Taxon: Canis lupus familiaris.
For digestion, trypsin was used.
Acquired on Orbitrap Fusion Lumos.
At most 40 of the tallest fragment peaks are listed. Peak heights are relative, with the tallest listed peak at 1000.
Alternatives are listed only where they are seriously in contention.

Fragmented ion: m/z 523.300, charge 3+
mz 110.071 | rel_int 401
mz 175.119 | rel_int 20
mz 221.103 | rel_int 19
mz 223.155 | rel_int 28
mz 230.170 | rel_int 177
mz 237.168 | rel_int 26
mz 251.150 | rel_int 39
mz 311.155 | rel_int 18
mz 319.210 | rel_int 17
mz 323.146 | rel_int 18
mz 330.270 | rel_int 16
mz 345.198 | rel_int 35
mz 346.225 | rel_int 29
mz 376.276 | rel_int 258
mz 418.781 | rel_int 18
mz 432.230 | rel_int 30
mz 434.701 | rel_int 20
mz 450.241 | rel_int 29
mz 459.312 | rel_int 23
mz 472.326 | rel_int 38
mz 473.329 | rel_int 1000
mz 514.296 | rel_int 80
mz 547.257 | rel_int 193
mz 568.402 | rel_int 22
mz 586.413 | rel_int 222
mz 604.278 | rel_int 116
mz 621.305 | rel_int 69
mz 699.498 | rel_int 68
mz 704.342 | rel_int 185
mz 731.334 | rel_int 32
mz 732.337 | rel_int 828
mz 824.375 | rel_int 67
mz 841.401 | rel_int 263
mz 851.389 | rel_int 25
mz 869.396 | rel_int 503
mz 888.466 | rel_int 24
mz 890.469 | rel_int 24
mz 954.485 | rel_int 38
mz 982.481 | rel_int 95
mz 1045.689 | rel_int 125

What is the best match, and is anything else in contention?
(tmt)-DSDGQHLLPK(tmt) - 99%

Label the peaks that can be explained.
y2 (473.329), b5 (732.337), b6 (869.396), imm(H) (110.071), a6 (841.401), y1 (376.276), y3 (586.413), b3 (547.257), a5 (704.342), intact tag (230.170), b4 (604.278), b7 (982.481), y4 (699.498), internal HL (251.150), a7 (954.485), b1 (345.198), b2 (432.230), internal HL-CO (223.155), y2²⁺ (237.168), b6-H2O (851.389), y3-H2O (568.402), internal GQH (323.146), y5²⁺ (418.781)

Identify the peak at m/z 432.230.
Ion: b2. m/z: 432.230. Corresponds to the first 2 residues (DS), charge 1+.

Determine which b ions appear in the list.
b1, b2, b3, b4, b5, b6 and b7.

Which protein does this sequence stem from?
6-phosphogluconate dehydrogenase, decarboxylating (PGD, A0A8C0NZ22), residues 244 to 253.

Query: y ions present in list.
y1, y2, y3, y4 and y5.